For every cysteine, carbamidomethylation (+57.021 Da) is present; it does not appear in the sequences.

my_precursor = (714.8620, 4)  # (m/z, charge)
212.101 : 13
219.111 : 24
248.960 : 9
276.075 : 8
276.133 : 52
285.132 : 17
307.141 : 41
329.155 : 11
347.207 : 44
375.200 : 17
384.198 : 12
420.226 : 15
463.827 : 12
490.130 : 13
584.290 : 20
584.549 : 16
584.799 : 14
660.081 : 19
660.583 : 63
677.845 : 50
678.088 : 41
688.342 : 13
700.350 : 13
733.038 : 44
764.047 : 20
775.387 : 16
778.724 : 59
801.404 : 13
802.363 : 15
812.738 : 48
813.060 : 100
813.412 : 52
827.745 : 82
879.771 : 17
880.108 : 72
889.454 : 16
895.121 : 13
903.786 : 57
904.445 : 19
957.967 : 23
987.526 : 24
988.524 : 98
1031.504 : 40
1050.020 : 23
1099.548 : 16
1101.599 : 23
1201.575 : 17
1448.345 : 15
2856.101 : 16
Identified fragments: 307.141 is y(2) +CK, 420.226 is y(3) +L, 733.038 is y(19)(3+), 778.724 is y(20)(3+) +H, 827.745 is y(21)(3+) +F, 879.771 is y(23)(3+) +GV, 660.081 is y(23)(4+), 677.845 is y(24)(4+) +A, 219.111 is b(2) +FA, 276.133 is b(3) +G, 375.200 is b(4) +V, 812.738 is b(22)(3+), 903.786 is b(24)(3+) +LC, 584.799 is b(11)-H2O(2+), 347.207 is a(4), 384.198 is int VFH, 880.108 is y(23)(3+) 13C
Top candidate: FAGVFHVEKNGRYSISRTEAADLCK as its M+1 isotope (confidence 0.55); else FAGVFHVEKN(deam)GRYSISRTEAADLCK (confidence 0.35)
Protein's organism: Homo sapiens; Precursor neutral mass: 2855.419 Da (M+1 peak)

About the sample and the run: Taxonomy: Homo sapiens. Urine proteins processed on an MStern blot membrane plate, digested, analysed by LC-MS/MS on a Q Exactive with a 75 min gradient in DDA mode, 4 ul injection. Sample details: material: urine; method: MStern blot, Q Exactive, 75 min gradient, DDA. The proteins were cleaved with trypsin. Which fragmentation method? HCD.